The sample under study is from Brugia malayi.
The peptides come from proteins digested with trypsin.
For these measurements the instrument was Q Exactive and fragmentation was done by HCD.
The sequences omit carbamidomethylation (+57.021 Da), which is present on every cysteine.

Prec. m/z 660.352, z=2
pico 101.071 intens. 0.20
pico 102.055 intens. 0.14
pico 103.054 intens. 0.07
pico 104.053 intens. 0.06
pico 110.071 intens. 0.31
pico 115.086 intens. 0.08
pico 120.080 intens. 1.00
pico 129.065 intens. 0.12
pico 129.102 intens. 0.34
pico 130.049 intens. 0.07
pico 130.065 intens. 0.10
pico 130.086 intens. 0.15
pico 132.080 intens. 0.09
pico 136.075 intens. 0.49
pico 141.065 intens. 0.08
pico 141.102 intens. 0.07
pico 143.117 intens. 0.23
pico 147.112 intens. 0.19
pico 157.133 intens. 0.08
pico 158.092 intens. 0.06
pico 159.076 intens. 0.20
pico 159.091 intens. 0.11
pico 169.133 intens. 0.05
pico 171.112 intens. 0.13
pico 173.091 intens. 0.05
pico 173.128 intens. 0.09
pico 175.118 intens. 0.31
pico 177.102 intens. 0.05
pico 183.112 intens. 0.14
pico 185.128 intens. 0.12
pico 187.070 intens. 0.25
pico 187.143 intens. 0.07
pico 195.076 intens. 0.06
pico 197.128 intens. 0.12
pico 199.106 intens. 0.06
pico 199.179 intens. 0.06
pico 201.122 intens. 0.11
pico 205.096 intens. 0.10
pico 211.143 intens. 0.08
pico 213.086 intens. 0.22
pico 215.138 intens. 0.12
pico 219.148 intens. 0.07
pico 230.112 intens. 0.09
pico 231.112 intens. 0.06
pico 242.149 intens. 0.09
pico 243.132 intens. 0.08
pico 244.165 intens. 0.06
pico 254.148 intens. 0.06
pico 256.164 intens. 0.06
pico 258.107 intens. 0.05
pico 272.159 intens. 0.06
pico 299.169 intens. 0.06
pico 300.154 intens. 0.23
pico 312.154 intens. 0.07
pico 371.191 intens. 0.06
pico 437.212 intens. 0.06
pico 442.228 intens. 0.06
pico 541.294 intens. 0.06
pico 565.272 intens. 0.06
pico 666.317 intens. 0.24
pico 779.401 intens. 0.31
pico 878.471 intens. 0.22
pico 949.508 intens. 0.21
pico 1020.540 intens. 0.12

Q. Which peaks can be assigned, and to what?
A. [(175.118, "y1+ +R"), (437.212, "y3+ +FD"), (565.272, "y4+ +Q"), (666.317, "y5+ +T"), (779.401, "y6+ +L"), (878.471, "y7+ +V"), (949.508, "y8+ +A"), (1020.540, "y9+ +A"), (187.070, "b2+ +GE"), (300.154, "b3+ +L"), (371.191, "b4+ +A"), (442.228, "b5+ +A"), (541.294, "b6+ +V"), (158.092, "y1-NH3+"), (159.076, "a2+"), (272.159, "a3+"), (242.149, "int. AAV"), (256.164, "int. LAA"), (101.071, "Q immonium"), (102.055, "E immonium"), (120.080, "F immonium")]

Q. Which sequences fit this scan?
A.
1. GELAAVLTQFDR (confidence 99%)

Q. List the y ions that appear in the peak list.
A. y1, y3, y4, y5, y6, y7, y8 and y9.

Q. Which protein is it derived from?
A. hexokinase (Bm7152, A0A1I9G0N7), residues 305 to 316; it is shared, with other genes numbering 1.

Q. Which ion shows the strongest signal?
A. The peak at m/z 120.080 is assigned to F immonium, which represents the immonium ion of phenylalanine.